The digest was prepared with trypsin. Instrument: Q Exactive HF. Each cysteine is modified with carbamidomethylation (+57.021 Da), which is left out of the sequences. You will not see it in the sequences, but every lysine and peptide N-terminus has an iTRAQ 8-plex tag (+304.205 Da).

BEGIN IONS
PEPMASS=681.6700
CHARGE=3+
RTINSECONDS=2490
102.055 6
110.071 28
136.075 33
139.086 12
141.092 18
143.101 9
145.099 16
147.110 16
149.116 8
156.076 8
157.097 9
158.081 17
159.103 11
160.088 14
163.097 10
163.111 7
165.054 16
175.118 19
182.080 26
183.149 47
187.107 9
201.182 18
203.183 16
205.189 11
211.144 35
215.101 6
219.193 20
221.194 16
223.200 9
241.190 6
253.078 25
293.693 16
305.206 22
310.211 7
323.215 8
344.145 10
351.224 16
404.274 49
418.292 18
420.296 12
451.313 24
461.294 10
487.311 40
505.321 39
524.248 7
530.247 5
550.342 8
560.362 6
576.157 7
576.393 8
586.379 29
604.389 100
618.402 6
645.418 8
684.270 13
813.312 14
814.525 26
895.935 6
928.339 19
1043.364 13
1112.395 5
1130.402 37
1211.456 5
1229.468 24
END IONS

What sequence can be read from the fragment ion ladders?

Precursor m/z 681.6700 at 3+ works out to 2041.988 Da neutral mass.

For the y series, read from the C-terminus and start from water plus a proton (19.018):
y1 182.080: +163.062 = Y
y(n) 524.248: +342.168 = a gap that may be R + W (this step gives no order)
y(n) 684.270: +160.022 = C(+57.02)
y(n) 813.312: +129.042 = E
y(n) 928.339: +115.027 = D
y(n) 1043.364: +115.025 = D
y(n) 1130.402: +87.038 = S
y(n) 1229.468: +99.066 = V
What is left from the last y ion to MH+: 813.53 = an unread stretch

b-ion ladder, read starting at the N-terminus, from a single proton (1.007):
b1 404.274: +403.267 = V with the terminal +304.21
b2 505.321: +101.047 = T
b3 604.389: +99.068 = V
b5 814.525: +210.136 = a gap that may be L/I + P (this step gives no order)

From these steps alone: VTV(210.136 Da)VSDDEC(342.168 Da)Y.

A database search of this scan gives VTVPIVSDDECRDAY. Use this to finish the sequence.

- PI: calculated 210.137, observed 210.136
- RDA: calculated 342.165, observed 342.168
Whole peptide: calculated 2041.993 Da, measured 2041.988.

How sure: high, 99%
Assignments: b3+ 604.389; b1+ 404.274; int(PI-CO) 183.149; b2-H2O+ 487.311; b2+ 505.321; y9+ 1130.402; int(PI) 211.144; immonium Y 136.075; b3-H2O+ 586.379; b5+ 814.525; y1+ 182.080; y10+ 1229.468; y7+ 928.339; y6+ 813.312; y8+ 1043.364; y5+ 684.270; int(VS) 187.107; a3+ 576.393; int(VPI) 310.211; y4+ 524.248; b13++ 895.935; immonium E 102.055; y10-H2O+ 1211.456; y9-H2O+ 1112.395